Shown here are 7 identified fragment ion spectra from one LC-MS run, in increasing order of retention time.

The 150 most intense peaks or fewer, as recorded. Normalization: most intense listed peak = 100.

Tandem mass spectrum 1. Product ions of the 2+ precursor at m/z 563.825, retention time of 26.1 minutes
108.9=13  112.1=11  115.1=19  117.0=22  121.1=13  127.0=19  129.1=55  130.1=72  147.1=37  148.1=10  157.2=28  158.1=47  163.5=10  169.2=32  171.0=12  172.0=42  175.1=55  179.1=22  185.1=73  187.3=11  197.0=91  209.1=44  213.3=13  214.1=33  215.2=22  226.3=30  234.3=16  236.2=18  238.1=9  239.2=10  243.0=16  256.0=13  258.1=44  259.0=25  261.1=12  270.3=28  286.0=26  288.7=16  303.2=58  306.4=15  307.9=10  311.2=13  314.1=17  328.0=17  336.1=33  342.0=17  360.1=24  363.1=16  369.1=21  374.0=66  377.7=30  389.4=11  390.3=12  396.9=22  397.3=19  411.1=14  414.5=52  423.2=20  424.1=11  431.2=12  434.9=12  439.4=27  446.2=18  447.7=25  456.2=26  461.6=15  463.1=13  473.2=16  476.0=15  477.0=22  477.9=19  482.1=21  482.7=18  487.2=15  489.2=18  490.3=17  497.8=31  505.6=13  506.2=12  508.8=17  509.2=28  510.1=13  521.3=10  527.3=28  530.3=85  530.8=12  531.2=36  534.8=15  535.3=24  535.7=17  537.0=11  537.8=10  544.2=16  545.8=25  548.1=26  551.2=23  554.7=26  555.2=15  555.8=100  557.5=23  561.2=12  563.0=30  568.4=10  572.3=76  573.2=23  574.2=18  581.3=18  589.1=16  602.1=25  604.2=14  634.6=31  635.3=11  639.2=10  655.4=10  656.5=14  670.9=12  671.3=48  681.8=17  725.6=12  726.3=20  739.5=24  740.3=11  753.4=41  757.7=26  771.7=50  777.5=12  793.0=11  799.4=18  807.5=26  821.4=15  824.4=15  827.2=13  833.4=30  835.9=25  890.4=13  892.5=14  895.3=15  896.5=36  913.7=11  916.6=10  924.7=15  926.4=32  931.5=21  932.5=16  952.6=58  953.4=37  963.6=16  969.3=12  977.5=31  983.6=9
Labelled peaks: y1 at 175.1 | y3 at 303.2 | y4 at 374.0 | y5 at 473.2 | y6 at 572.3 | y7 at 671.3 | y7++ at 336.1 | y8 at 799.4 | b2 at 214.1 | b4 at 456.2 | b7 at 753.4 | b8 at 824.4 | b10 at 952.6 | b2-NH3 at 197.0 | y6 iso1 at 573.2 | b10 iso1 at 953.4
ID: GRNQVVVAAGR
Confidence: confident
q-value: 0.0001; From protein: Phosphatidylinositol-glycan-specific phospholipase D (Gpld1, O70362)

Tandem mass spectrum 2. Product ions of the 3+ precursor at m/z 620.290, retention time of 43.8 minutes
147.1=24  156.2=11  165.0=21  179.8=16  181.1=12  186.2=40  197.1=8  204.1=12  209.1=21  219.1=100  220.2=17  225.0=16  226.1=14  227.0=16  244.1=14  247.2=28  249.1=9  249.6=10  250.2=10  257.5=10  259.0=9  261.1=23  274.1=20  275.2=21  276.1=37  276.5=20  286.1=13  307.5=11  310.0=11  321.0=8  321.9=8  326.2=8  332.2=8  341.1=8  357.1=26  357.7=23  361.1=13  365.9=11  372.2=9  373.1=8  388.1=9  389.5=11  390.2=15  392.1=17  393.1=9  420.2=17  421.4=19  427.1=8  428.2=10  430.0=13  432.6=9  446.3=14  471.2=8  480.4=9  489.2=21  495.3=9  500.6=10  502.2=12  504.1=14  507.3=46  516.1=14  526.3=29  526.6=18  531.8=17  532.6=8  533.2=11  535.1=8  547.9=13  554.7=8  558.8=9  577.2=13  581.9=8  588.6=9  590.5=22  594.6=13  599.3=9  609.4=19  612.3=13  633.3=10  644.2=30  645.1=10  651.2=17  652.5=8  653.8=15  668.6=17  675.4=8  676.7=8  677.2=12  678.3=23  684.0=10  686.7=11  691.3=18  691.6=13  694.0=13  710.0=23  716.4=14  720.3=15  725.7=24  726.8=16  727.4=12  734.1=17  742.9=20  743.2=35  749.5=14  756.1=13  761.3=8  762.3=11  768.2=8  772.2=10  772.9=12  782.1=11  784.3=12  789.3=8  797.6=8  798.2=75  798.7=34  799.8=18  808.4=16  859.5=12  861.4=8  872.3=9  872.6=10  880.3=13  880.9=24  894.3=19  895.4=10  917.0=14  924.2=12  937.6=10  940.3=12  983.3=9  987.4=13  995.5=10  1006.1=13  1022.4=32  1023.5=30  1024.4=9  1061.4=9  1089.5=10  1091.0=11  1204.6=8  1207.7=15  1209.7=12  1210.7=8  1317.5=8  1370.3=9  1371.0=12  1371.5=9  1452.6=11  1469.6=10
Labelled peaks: y1 at 147.1 | y2 at 261.1 | y3 at 392.1 | y4 at 507.3 | y5 at 644.2 | y6 at 772.2 | y8 at 1022.4 | y12++ at 743.2 | y14++ at 880.3 | b2 at 247.2 | y2-NH3 at 244.1 | b3-H2O at 357.1 | b4-H2O at 471.2 | a2 at 219.1 | b4 or y4-H2O at 489.2 | y5 iso1 at 645.1
ID: VFQNYGKYSQHDMNK
Confidence: confident
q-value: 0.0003; From protein: Annexin A1 (Anxa1, P10107)

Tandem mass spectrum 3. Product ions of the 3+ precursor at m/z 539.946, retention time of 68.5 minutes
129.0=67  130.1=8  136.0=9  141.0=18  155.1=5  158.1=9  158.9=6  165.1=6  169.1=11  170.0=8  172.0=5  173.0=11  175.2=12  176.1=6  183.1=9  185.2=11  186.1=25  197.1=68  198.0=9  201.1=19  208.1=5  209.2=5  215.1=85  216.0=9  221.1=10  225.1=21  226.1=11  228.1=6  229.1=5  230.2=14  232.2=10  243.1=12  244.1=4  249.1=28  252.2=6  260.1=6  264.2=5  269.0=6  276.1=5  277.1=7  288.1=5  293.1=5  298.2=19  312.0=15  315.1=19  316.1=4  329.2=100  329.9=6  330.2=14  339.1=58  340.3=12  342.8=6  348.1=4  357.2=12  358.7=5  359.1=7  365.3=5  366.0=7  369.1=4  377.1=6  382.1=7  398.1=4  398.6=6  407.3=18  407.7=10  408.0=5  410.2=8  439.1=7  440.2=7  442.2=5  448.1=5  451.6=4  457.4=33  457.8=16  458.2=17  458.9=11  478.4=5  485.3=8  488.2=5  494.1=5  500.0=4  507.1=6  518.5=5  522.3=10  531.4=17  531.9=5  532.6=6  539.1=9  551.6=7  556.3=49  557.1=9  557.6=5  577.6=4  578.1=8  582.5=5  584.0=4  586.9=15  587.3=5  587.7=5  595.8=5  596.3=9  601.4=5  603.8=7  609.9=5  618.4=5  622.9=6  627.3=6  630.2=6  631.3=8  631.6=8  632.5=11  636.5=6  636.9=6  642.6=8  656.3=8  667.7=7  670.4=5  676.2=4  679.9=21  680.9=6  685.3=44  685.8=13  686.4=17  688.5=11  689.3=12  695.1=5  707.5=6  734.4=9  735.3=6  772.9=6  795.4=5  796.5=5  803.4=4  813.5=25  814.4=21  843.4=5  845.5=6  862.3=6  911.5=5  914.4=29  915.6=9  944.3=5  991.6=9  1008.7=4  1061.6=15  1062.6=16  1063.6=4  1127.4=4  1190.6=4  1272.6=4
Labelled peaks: y1 at 175.2 | y2 at 232.2 | y3 at 329.2 | y4 at 457.4 | y5 at 556.3 | y6 at 685.3 | y7 at 813.5 | y7++ at 407.3 | y8 at 914.4 | y8++ at 457.8 | y9 at 1061.6 | y9++ at 531.4 | y10 at 1190.6 | y10++ at 596.3 | y11++ at 631.6 | y12++ at 688.5 | b2 at 243.1 | b3 at 357.2 | b9 at 1062.6 | y1-NH3 at 158.1 | b2-H2O at 225.1 | b3-H2O at 339.1 | b4-H2O at 410.2 | a2 at 215.1 | y8 iso1 at 915.6 | b9 iso1 at 1063.6
ID: ELNAEFTKEVQPGR
Confidence: confident
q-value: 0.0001; From protein: Chitinase-3-like protein 1 (Chi3l1, Q61362)

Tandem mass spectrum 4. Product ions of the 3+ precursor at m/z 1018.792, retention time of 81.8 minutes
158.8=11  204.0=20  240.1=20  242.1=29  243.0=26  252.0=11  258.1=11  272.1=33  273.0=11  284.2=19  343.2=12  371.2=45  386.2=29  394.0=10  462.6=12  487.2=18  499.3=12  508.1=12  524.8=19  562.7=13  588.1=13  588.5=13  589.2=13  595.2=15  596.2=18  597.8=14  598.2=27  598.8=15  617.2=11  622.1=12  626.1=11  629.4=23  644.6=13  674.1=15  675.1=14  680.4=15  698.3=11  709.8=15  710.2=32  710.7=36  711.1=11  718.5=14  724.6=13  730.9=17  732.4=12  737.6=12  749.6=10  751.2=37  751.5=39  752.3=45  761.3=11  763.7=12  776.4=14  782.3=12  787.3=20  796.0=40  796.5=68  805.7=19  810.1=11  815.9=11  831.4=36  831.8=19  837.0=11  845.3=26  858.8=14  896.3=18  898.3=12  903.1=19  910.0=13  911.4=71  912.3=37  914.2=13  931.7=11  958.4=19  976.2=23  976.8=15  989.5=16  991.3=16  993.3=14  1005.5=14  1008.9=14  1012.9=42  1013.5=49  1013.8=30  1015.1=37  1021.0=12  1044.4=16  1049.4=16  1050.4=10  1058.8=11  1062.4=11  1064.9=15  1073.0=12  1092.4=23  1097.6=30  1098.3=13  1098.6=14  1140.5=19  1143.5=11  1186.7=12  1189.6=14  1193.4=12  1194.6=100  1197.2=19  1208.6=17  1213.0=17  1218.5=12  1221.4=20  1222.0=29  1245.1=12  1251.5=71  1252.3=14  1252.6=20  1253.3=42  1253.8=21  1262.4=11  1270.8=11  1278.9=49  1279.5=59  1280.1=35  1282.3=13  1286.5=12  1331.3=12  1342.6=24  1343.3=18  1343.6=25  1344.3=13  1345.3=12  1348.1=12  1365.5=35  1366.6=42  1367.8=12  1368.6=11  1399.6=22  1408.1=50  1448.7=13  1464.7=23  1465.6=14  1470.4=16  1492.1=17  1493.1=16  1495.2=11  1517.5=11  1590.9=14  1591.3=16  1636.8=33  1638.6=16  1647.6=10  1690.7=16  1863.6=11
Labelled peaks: y2 at 272.1 | y3 at 386.2 | y4 at 487.2 | y5 at 588.5 | y6 at 751.5 | y7 at 911.4 | y8 at 1097.6 | y9 at 1194.6 | y10 at 1251.5 | y11 at 1365.5 | y12 at 1464.7 | y14 at 1636.8 | y21++ at 1278.9 | y22++ at 1342.6 | y25++ at 1492.1 | b3 at 242.1 | b4 at 371.2 | b5 at 499.3 | b7 at 776.4 | b9 at 1092.4 | b12++ at 710.2 | b14++ at 796.0 | b15++ at 845.3 | precursor-H2O+++ at 1012.9 | y7 iso1 at 912.3 | y10 iso1 at 1252.3 | y12 iso1 at 1465.6
ID: AGLEKNYC(cam)RNPDGDVNGPWC(cam)YTTNPR
Confidence: confident
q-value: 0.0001; From protein: Plasminogen (Plg, P20918)

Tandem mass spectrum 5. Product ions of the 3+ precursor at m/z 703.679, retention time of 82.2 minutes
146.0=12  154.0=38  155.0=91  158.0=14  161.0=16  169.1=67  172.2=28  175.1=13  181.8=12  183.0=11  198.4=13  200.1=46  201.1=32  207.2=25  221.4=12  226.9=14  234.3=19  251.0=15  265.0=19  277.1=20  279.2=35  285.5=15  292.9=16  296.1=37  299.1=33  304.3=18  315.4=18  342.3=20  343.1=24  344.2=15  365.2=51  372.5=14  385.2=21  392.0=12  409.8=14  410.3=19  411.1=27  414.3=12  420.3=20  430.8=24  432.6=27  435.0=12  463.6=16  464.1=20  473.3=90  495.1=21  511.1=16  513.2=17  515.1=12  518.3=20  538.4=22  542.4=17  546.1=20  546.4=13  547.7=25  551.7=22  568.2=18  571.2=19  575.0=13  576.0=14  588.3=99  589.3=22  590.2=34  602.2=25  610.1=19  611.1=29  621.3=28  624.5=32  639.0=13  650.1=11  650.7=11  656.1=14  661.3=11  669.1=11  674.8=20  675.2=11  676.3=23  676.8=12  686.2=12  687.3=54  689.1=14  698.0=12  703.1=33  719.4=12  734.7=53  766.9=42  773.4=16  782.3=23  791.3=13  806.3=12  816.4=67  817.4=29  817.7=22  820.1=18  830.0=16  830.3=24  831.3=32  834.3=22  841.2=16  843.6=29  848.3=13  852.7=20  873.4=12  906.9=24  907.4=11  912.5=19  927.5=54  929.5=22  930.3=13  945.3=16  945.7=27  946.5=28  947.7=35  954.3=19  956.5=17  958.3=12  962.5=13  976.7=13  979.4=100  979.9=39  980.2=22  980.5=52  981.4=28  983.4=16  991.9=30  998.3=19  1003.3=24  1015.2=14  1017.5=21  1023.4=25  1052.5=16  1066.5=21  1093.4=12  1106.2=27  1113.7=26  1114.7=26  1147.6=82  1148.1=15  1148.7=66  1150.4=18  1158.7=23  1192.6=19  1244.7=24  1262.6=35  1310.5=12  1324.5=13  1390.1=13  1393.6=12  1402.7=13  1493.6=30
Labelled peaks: y1 at 175.1 | y4 at 473.3 | y5 at 588.3 | y6 at 687.3 | y7 at 816.4 | y8 at 979.4 | y10 at 1147.6 | b2 at 200.1 | b8 at 962.5 | y5 iso1 at 589.3 | y7 iso1 at 817.4
ID: QALDYEKNPAYEVDVQAR
Confidence: probable
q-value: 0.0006; From protein: Protocadherin-12 (Pcdh12, O55134)

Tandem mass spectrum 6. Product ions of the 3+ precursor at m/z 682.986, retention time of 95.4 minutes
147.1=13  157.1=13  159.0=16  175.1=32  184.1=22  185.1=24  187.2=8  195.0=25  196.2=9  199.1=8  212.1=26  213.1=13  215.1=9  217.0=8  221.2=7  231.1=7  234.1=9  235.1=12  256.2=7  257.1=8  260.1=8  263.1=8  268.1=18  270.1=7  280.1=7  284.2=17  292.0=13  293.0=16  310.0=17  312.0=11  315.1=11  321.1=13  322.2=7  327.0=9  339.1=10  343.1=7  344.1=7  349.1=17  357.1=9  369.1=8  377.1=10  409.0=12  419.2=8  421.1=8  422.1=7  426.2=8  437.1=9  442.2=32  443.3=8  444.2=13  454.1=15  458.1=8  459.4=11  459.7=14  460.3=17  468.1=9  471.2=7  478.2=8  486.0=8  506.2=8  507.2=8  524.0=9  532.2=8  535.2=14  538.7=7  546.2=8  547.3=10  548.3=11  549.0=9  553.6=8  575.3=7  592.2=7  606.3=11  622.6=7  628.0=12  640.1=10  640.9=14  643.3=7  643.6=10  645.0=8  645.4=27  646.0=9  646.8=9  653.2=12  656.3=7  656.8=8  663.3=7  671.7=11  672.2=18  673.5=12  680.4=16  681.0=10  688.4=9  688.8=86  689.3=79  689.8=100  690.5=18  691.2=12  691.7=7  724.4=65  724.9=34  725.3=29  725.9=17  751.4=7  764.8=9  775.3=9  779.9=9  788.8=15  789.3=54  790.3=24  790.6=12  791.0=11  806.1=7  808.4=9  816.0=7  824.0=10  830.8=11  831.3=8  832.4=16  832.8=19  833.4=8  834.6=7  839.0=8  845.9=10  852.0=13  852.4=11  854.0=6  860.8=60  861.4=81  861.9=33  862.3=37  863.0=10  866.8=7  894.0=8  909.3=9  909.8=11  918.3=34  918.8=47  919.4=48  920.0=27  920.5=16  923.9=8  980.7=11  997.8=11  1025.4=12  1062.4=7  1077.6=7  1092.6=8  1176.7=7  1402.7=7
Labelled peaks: y1 at 175.1 | y4 at 442.2 | y9++ at 547.3 | y11++ at 688.8 | y12++ at 724.4 | y13++ at 789.3 | y14++ at 832.4 | y15++ at 861.4 | y16++ at 918.8 | b2 at 212.1 | b3 at 327.0 | b5 at 471.2 | y2-H2O at 270.1 | b3-NH3 at 310.0 | a2 at 184.1 | b15++ or y15-H2O++ at 852.0 | imm. W at 159.0 | y4 iso1 at 443.3
ID: NPDGSEAPWC(cam)FTSRPGLR
Confidence: confident
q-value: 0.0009; From protein: Hepatocyte growth factor-like protein (Mst1, P26928)

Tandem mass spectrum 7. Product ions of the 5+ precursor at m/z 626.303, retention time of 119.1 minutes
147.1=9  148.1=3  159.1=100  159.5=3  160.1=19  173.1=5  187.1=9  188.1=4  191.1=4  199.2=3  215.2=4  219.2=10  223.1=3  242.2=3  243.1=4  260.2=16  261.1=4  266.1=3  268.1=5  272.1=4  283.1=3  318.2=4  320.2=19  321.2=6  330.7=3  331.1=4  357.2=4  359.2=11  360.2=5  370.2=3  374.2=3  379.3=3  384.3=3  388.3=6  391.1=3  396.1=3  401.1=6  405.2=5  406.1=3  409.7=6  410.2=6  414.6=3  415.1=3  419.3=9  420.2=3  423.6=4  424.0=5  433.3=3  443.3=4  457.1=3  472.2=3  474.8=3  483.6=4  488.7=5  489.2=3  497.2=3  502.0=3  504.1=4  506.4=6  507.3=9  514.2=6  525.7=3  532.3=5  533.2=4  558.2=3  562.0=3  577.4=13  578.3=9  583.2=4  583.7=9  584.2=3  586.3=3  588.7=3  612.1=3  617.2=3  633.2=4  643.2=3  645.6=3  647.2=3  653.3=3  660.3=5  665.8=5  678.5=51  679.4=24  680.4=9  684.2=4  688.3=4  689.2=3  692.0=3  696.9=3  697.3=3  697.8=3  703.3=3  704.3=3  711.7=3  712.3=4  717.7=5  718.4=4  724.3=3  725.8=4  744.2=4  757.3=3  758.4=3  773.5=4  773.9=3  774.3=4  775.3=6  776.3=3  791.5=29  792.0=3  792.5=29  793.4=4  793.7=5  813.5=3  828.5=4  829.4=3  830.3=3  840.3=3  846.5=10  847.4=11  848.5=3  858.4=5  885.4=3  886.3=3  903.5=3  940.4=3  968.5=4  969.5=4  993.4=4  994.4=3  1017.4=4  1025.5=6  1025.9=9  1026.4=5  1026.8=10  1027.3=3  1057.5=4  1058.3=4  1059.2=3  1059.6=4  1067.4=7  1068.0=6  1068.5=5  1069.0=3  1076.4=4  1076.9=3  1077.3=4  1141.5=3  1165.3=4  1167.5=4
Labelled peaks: y1 at 147.1 | y2 at 260.2 | y3 at 359.2 | y4 at 506.4 | y5 at 577.4 | y6 at 678.5 | y7 at 791.5 | b2 at 266.1 | b6 at 688.3 | b7 at 775.3 | b8 at 846.5 | b9 at 993.4 | b11++ at 583.7 | b5-H2O at 507.3 | imm. W at 159.1 | y6 iso1 at 679.4 | b7 iso1 at 776.3
ID: HKDGSYSAFGDQNGEREGNTWLTAFVLK
Confidence: confident
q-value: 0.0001

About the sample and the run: Species: Mus musculus. Enzyme: trypsin. Fragment tolerance: 0.5 m/z.